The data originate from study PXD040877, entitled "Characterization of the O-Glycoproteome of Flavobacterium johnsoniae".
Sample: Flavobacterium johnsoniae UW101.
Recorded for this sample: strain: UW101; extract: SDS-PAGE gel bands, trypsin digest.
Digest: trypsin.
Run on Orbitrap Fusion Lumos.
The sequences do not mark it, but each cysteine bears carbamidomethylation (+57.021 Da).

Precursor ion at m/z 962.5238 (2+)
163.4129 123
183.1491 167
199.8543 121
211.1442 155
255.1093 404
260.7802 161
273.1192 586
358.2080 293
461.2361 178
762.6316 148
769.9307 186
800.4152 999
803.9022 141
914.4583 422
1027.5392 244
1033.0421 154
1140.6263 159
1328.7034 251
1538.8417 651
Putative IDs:
  GTNIPLSTLLNPIEGQEK (confidence 90%)
Mass error: +0.9 ppm | Share of listed intensity explained: 79% | Bonds covered: 8 of 17 | Protein match: Melibiase A (Fjoh_4436, A5FBH3) | Location: 136-153 | Observed mass: 1923.033 Da
Annotated peaks: 183.1491 is IP-CO internal | 211.1442 is IP internal | 255.1093 is b3-H2O | 273.1192 is b3 | 461.2361 is y4 | 769.9307 is y14^2 | 800.4152 is y7 | 914.4583 is y8 | 1027.5392 is y9 | 1140.6263 is y10 | 1328.7034 is y12 | 1538.8417 is y14